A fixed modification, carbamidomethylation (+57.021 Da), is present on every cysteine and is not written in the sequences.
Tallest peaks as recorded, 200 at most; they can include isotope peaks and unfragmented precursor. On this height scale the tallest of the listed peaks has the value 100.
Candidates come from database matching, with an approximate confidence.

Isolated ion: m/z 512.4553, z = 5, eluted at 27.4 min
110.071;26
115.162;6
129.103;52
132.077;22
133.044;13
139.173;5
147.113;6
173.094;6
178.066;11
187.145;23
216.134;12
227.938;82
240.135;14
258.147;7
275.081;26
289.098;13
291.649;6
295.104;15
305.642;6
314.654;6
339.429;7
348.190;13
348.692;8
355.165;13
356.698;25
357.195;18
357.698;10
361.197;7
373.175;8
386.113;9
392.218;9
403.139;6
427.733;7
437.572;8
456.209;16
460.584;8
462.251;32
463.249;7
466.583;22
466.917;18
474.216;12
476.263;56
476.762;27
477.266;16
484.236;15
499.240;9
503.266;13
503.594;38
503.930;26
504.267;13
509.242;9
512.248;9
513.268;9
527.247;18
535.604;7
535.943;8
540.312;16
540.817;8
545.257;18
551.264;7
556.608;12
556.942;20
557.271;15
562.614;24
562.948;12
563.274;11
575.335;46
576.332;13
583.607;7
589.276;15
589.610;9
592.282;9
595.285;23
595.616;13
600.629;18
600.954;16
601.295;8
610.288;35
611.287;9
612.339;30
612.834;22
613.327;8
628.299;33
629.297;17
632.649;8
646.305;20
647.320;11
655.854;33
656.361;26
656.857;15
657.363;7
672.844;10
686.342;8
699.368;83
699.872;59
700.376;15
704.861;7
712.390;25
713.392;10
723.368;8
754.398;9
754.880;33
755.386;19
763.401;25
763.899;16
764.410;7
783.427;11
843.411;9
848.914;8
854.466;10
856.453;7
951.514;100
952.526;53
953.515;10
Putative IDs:
* EKDTATLNCQSSGSKPAAHLTWR (99%)
Modifications: only the fixed ones
Elemental formula: C107H172N34O37S
Calculated mass: 2557.2343 Da
Precursor mass error: +2.3 ppm
Cleavages seen: 19 of 22
Residues the ladder does not order: E1-K2, G13-S14, W22-R23
Ions assigned:
mz,ion
110.07,imm. H
133.04,imm. C(cam)
173.09,TA internal
216.13,SK internal
240.14,b2-H2O
258.15,b2
275.08,NC internal
289.10,CQ internal
314.65,b6-H2O++
348.19,y5-NH3++
348.69,y5-NH3++ M+1
355.17,b3-H2O
356.70,y5++
357.20,y5++ M+1
357.70,y5++ M+2
361.20,y2
373.18,b3
392.22,y6++
403.14,NCQ internal
427.73,y7++
437.57,y12+++
456.21,b4-H2O
462.25,y3
466.58,y13+++
466.92,y13+++ M+1
474.22,b4
476.26,y8++
476.76,y8++ M+1
477.27,y8++ M+2
527.25,b5-H2O
540.31,y9++
540.82,y9++ M+1
545.26,b5
562.61,y15+++
562.95,y15+++ M+1
575.34,y4
600.63,y16+++
612.34,y11++
628.30,b6-H2O
629.30,b6-H2O M+1
646.31,b6
655.85,y12++
656.36,y12++ M+1
656.86,y12++ M+2
657.36,y12++ M+3
699.37,y13++
699.87,y13++ M+1
700.38,y13++ M+2
712.39,y5
713.39,y5 M+1
754.40,y14-H2O++
754.88,y14-NH3++
755.39,y14-NH3++ M+1
763.40,y14++
763.90,y14++ M+1
783.43,y6
843.41,y15++
854.47,y7
951.51,y8
952.53,y8 M+1

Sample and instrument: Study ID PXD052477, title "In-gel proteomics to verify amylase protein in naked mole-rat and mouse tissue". The study covers Mus musculus and Heterocephalus glaber. Conditions of this sample: extract: in-gel tryptic digest. Proteins were digested with trypsin. How were the spectra acquired? On Orbitrap Exploris 480, using HCD.